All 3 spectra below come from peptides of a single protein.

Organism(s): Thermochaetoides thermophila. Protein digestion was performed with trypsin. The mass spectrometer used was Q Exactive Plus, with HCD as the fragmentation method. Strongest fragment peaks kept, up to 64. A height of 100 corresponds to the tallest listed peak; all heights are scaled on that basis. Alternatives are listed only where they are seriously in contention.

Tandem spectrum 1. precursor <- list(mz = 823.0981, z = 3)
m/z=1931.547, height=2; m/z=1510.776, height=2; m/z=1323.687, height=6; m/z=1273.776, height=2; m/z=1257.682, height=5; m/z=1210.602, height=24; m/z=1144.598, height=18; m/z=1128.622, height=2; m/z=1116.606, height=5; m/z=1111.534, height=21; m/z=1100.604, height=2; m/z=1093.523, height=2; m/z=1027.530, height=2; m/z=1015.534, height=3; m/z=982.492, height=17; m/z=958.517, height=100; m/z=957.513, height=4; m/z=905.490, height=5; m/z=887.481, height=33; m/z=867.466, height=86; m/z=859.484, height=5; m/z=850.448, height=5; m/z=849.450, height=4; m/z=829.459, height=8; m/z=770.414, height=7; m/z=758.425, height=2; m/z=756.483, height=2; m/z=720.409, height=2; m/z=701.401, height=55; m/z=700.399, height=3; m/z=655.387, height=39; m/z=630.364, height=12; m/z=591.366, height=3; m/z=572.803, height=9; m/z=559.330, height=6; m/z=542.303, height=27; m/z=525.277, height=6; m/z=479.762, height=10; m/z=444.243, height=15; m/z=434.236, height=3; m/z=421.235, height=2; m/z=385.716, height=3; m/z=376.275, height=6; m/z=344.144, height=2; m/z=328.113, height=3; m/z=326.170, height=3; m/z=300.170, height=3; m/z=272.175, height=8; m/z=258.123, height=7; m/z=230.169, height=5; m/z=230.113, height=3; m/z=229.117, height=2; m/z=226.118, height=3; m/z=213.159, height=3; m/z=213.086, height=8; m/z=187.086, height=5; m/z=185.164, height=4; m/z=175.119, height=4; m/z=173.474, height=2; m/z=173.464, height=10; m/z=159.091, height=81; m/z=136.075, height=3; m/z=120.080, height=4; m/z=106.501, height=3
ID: (+229.16)-SLEAAWAWIVEDPDLPAAQR
Confidence in the match: high
Peak identities:
m/z=1931.547, height=2, ann=n/a; m/z=1510.776, height=2, ann=n/a; m/z=1323.687, height=6, ann=y(12); m/z=1273.776, height=2, ann=n/a; m/z=1257.682, height=5, ann=b(9); m/z=1210.602, height=24, ann=y(11); m/z=1144.598, height=18, ann=b(8); m/z=1128.622, height=2, ann=n/a; m/z=1116.606, height=5, ann=a(8); m/z=1111.534, height=21, ann=y(10); m/z=1100.604, height=2, ann=n/a; m/z=1093.523, height=2, ann=y(10)-H2O; m/z=1027.530, height=2, ann=n/a; m/z=1015.534, height=3, ann=n/a; m/z=982.492, height=17, ann=y(9); m/z=958.517, height=100, ann=b(7); m/z=957.513, height=4, ann=n/a; m/z=905.490, height=5, ann=n/a; m/z=887.481, height=33, ann=b(6); m/z=867.466, height=86, ann=y(8); m/z=859.484, height=5, ann=a(6); m/z=850.448, height=5, ann=y(8)-NH3; m/z=849.450, height=4, ann=y(8)-H2O; m/z=829.459, height=8, ann=n/a; m/z=770.414, height=7, ann=y(7); m/z=758.425, height=2, ann=n/a; m/z=756.483, height=2, ann=n/a; m/z=720.409, height=2, ann=n/a; m/z=701.401, height=55, ann=b(5); m/z=700.399, height=3, ann=n/a; m/z=655.387, height=39, ann=y(6); m/z=630.364, height=12, ann=b(4); m/z=591.366, height=3, ann=n/a; m/z=572.803, height=9, ann=n/a; m/z=559.330, height=6, ann=b(3); m/z=542.303, height=27, ann=y(5); m/z=525.277, height=6, ann=y(5)-NH3; m/z=479.762, height=10, ann=n/a; m/z=444.243, height=15, ann=n/a; m/z=434.236, height=3, ann=y(8) 2+; m/z=421.235, height=2, ann=n/a; m/z=385.716, height=3, ann=n/a; m/z=376.275, height=6, ann=n/a; m/z=344.144, height=2, ann=int VED; m/z=328.113, height=3, ann=int DPD; m/z=326.170, height=3, ann=int PDL; m/z=300.170, height=3, ann=int WI; m/z=272.175, height=8, ann=int WI-CO; m/z=258.123, height=7, ann=int AW; m/z=230.169, height=5, ann=tag ion; m/z=230.113, height=3, ann=n/a; m/z=229.117, height=2, ann=int VE; m/z=226.118, height=3, ann=n/a; m/z=213.159, height=3, ann=int IV; m/z=213.086, height=8, ann=int DP; m/z=187.086, height=5, ann=n/a; m/z=185.164, height=4, ann=int IV-CO; m/z=175.119, height=4, ann=y(1); m/z=173.474, height=2, ann=n/a; m/z=173.464, height=10, ann=n/a; m/z=159.091, height=81, ann=immonium W; m/z=136.075, height=3, ann=n/a; m/z=120.080, height=4, ann=n/a; m/z=106.501, height=3, ann=n/a

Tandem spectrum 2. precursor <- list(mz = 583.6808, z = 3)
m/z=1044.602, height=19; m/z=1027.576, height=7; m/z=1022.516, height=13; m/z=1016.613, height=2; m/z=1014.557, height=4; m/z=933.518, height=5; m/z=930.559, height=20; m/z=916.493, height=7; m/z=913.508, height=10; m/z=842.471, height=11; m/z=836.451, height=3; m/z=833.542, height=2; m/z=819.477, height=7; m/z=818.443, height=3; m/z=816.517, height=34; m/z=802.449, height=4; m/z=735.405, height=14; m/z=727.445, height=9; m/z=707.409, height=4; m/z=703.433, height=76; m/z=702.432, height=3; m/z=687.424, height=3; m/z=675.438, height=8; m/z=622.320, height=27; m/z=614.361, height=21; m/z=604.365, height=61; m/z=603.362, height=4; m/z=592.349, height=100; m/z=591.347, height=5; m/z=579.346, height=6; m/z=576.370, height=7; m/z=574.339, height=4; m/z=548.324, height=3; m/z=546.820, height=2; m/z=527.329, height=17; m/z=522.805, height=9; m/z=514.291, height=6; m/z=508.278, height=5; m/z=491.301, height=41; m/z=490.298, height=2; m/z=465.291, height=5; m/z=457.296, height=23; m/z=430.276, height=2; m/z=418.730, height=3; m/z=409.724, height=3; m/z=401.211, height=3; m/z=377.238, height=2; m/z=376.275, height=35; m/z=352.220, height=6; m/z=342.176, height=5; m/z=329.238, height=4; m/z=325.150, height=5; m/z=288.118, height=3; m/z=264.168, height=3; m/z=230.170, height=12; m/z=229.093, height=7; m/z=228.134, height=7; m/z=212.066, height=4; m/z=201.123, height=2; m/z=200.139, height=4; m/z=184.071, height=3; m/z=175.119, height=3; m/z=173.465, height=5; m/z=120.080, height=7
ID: (+229.16)-VQFVLNNLTDK(+229.16)
Confidence in the match: high
Peak identities:
m/z=1044.602, height=19, ann=b(7); m/z=1027.576, height=7, ann=b(7)-NH3; m/z=1022.516, height=13, ann=n/a; m/z=1016.613, height=2, ann=a(7); m/z=1014.557, height=4, ann=n/a; m/z=933.518, height=5, ann=y(6); m/z=930.559, height=20, ann=b(6); m/z=916.493, height=7, ann=y(6)-NH3; m/z=913.508, height=10, ann=n/a; m/z=842.471, height=11, ann=n/a; m/z=836.451, height=3, ann=n/a; m/z=833.542, height=2, ann=n/a; m/z=819.477, height=7, ann=y(5); m/z=818.443, height=3, ann=n/a; m/z=816.517, height=34, ann=b(5); m/z=802.449, height=4, ann=y(5)-NH3; m/z=735.405, height=14, ann=n/a; m/z=727.445, height=9, ann=n/a; m/z=707.409, height=4, ann=n/a; m/z=703.433, height=76, ann=b(4); m/z=702.432, height=3, ann=n/a; m/z=687.424, height=3, ann=y(4)-H2O; m/z=675.438, height=8, ann=a(4); m/z=622.320, height=27, ann=n/a; m/z=614.361, height=21, ann=n/a; m/z=604.365, height=61, ann=b(3); m/z=603.362, height=4, ann=n/a; m/z=592.349, height=100, ann=y(3); m/z=591.347, height=5, ann=n/a; m/z=579.346, height=6, ann=n/a; m/z=576.370, height=7, ann=a(3); m/z=574.339, height=4, ann=y(3)-H2O; m/z=548.324, height=3, ann=n/a; m/z=546.820, height=2, ann=n/a; m/z=527.329, height=17, ann=n/a; m/z=522.805, height=9, ann=n/a; m/z=514.291, height=6, ann=n/a; m/z=508.278, height=5, ann=n/a; m/z=491.301, height=41, ann=y(2); m/z=490.298, height=2, ann=n/a; m/z=465.291, height=5, ann=n/a; m/z=457.296, height=23, ann=b(2); m/z=430.276, height=2, ann=n/a; m/z=418.730, height=3, ann=n/a; m/z=409.724, height=3, ann=n/a; m/z=401.211, height=3, ann=n/a; m/z=377.238, height=2, ann=n/a; m/z=376.275, height=35, ann=y(1); m/z=352.220, height=6, ann=n/a; m/z=342.176, height=5, ann=int LNN; m/z=329.238, height=4, ann=b(1); m/z=325.150, height=5, ann=n/a; m/z=288.118, height=3, ann=n/a; m/z=264.168, height=3, ann=n/a; m/z=230.170, height=12, ann=tag ion; m/z=229.093, height=7, ann=int NN; m/z=228.134, height=7, ann=int LN; m/z=212.066, height=4, ann=n/a; m/z=201.123, height=2, ann=n/a; m/z=200.139, height=4, ann=int LN-CO; m/z=184.071, height=3, ann=n/a; m/z=175.119, height=3, ann=n/a; m/z=173.465, height=5, ann=n/a; m/z=120.080, height=7, ann=immonium F
Likely interfering peptide: (+229.16)-FMNITADISPAAIR, charge 3, m/z 583.66; its peaks: y(1) 175.119, y(4) 430.276, b(2) 508.278, y(5) 527.329, y(6) 614.361, b(3) 622.320, y(7) 727.445, b(4) 735.405, b(5) 836.451, y(8) 842.471, y(9) 913.508, y(10) 1014.557, b(7) 1022.516

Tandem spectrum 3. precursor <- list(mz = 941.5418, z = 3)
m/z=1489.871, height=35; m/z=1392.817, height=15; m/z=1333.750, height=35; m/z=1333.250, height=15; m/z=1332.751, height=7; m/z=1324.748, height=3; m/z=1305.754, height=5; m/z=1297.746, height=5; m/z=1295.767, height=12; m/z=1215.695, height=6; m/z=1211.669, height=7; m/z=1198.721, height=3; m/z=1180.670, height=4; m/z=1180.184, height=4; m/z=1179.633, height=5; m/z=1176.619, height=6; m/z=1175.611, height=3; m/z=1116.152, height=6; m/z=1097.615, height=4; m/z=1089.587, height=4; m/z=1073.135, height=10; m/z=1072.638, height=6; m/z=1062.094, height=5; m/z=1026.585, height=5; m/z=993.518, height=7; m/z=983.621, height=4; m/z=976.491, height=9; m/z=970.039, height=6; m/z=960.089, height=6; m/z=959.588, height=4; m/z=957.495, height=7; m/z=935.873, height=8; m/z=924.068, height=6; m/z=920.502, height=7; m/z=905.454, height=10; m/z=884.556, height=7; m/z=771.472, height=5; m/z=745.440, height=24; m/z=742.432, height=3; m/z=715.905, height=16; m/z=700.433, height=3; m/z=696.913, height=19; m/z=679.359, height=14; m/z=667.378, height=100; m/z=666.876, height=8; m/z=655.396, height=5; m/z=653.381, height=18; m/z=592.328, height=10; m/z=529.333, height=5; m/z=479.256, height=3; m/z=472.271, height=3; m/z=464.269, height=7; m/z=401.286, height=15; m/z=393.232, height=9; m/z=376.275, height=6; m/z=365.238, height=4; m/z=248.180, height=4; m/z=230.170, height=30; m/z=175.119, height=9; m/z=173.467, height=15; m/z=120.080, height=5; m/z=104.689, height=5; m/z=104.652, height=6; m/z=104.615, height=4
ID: (+229.16)-YAQSPEAK(+229.16)PPPSQVLAALDLIR
Confidence in the match: high
Peak identities:
m/z=1489.871, height=35, ann=y(14); m/z=1392.817, height=15, ann=y(13); m/z=1333.750, height=35, ann=b(8); m/z=1333.250, height=15, ann=n/a; m/z=1332.751, height=7, ann=n/a; m/z=1324.748, height=3, ann=b(21) 2+; m/z=1305.754, height=5, ann=a(8); m/z=1297.746, height=5, ann=n/a; m/z=1295.767, height=12, ann=y(12); m/z=1215.695, height=6, ann=y(21) 2+; m/z=1211.669, height=7, ann=b(19) 2+; m/z=1198.721, height=3, ann=y(11); m/z=1180.670, height=4, ann=n/a; m/z=1180.184, height=4, ann=y(20) 2+; m/z=1179.633, height=5, ann=n/a; m/z=1176.619, height=6, ann=n/a; m/z=1175.611, height=3, ann=n/a; m/z=1116.152, height=6, ann=y(19) 2+; m/z=1097.615, height=4, ann=b(17) 2+; m/z=1089.587, height=4, ann=n/a; m/z=1073.135, height=10, ann=y(18) 2+ isotope; m/z=1072.638, height=6, ann=y(18) 2+; m/z=1062.094, height=5, ann=b(16) 2+; m/z=1026.585, height=5, ann=b(15) 2+; m/z=993.518, height=7, ann=n/a; m/z=983.621, height=4, ann=y(9); m/z=976.491, height=9, ann=b(7); m/z=970.039, height=6, ann=b(14) 2+; m/z=960.089, height=6, ann=y(16) 2+ isotope; m/z=959.588, height=4, ann=y(16) 2+; m/z=957.495, height=7, ann=n/a; m/z=935.873, height=8, ann=precursor-NH3 3+; m/z=924.068, height=6, ann=y(15) 2+; m/z=920.502, height=7, ann=b(13) 2+; m/z=905.454, height=10, ann=b(6); m/z=884.556, height=7, ann=y(8); m/z=771.472, height=5, ann=y(7); m/z=745.440, height=24, ann=y(14) 2+; m/z=742.432, height=3, ann=n/a; m/z=715.905, height=16, ann=b(9) 2+; m/z=700.433, height=3, ann=y(6); m/z=696.913, height=19, ann=y(13) 2+; m/z=679.359, height=14, ann=b(4); m/z=667.378, height=100, ann=b(8) 2+; m/z=666.876, height=8, ann=n/a; m/z=655.396, height=5, ann=int PEAK(+229.16); m/z=653.381, height=18, ann=n/a; m/z=592.328, height=10, ann=b(3); m/z=529.333, height=5, ann=n/a; m/z=479.256, height=3, ann=n/a; m/z=472.271, height=3, ann=n/a; m/z=464.269, height=7, ann=b(2); m/z=401.286, height=15, ann=y(3); m/z=393.232, height=9, ann=b(1); m/z=376.275, height=6, ann=n/a; m/z=365.238, height=4, ann=a(1); m/z=248.180, height=4, ann=n/a; m/z=230.170, height=30, ann=tag ion; m/z=175.119, height=9, ann=y(1); m/z=173.467, height=15, ann=n/a; m/z=120.080, height=5, ann=n/a; m/z=104.689, height=5, ann=n/a; m/z=104.652, height=6, ann=n/a; m/z=104.615, height=4, ann=n/a

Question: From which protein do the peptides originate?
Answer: General negative regulator of transcription subunit 1 (CTHT_0042750, G0SAL9, Chaetomium thermophilum).